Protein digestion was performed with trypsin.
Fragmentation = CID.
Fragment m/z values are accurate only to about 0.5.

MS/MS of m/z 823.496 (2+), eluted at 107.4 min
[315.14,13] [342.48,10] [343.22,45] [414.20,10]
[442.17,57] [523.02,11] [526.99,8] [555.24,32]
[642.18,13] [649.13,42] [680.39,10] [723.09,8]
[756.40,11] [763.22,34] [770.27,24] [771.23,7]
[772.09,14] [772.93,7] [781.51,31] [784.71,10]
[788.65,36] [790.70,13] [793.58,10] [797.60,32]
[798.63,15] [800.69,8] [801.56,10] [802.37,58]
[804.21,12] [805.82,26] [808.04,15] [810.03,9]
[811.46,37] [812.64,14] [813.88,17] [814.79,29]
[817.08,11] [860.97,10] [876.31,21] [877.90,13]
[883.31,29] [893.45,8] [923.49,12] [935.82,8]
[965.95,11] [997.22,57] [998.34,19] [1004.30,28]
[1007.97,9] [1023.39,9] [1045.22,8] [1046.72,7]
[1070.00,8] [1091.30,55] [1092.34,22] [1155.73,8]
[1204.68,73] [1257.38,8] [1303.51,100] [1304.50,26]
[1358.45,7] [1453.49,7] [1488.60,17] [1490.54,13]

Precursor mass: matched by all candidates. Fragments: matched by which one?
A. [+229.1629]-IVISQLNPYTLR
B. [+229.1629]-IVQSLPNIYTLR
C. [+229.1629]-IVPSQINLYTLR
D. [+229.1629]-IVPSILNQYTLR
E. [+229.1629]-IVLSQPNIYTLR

The answer is A.

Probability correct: 0.99
Peak assignments: a1 (315.14) | b1 (343.22) | a2 (414.20) | b2 (442.17) | b3 (555.24) | b4 (642.18) | y5 (649.13) | y6 (763.22) | b5 (770.27) | b5+i (771.23) | y7 (876.31) | b6 (883.31) | y8 (1004.30) | y9 (1091.30) | y9+i (1092.34) | y10 (1204.68) | b9 (1257.38) | y11 (1303.51) | y11+i (1304.50) | b10 (1358.45)